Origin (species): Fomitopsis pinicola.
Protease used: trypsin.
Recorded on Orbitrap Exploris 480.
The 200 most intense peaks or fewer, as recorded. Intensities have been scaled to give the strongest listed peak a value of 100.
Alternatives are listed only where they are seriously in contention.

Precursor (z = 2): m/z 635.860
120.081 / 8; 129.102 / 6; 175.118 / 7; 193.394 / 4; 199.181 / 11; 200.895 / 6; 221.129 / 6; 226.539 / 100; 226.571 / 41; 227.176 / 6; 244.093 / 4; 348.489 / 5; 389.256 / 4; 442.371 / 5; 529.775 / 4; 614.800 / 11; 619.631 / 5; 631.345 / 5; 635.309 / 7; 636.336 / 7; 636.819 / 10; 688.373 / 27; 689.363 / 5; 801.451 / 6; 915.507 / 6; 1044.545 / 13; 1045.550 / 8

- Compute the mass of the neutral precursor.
  1269.705 Da, obtained as 2 × (m/z − 1.00728).

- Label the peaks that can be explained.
  175.118 y1 +R, 631.345 y7, 688.373 y8 +G, 801.451 y9 +I, 915.507 y10 +N, 1044.545 y11 +E, 227.176 b2 +IL, 199.181 a2, 1045.550 y11 iso1

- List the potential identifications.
  - ILENIGGAGASLR: 99%

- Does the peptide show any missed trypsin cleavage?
  Missed cleavages: none.